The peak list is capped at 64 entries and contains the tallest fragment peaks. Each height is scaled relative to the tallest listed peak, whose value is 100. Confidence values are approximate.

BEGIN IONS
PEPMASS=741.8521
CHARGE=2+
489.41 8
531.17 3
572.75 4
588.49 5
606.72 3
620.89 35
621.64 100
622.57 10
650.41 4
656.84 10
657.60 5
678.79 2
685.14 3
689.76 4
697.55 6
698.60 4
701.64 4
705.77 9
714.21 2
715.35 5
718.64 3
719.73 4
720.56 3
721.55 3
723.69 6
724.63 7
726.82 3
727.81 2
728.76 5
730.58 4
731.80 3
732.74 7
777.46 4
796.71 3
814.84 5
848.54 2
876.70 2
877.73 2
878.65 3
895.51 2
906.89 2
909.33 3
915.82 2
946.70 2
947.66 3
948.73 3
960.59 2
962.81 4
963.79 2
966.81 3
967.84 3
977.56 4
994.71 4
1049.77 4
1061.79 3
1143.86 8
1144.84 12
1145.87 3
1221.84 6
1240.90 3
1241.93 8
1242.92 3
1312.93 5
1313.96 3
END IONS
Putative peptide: NFGDSNFLVADQR (confidence 0.85) or another sequence or form (confidence 0.15)
Modified residues: none
Molecular formula: C64H95N19O22
Mass error: -0.2 ppm
Intensity explained: 11%
Bond coverage: 7 of 12
Precursor neutral mass: 1481.690 Da
Ion assignments:
y4: 489.41
y5: 588.49
y6: 701.64
y7: 848.54
b8: 895.51
y8: 962.81
y8 iso1: 963.79
b9-NH3: 977.56
b9: 994.71
y9: 1049.77
y11: 1221.84

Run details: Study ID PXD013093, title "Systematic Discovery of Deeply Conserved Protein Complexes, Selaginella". Taxonomy: Selaginella moellendorffii. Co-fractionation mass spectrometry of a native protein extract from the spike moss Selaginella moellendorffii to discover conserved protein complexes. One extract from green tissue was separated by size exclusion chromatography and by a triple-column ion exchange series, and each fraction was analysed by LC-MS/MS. Experimental condition: run type: fraction series; material: green tissue; extract: native protein extract, size exclusion chromatography; fraction: SEC fraction 26. Cleavage enzyme: trypsin. The instrument used was Orbitrap Fusion Lumos. Low-resolution MS/MS; allow 0.5 m/z on fragment masses.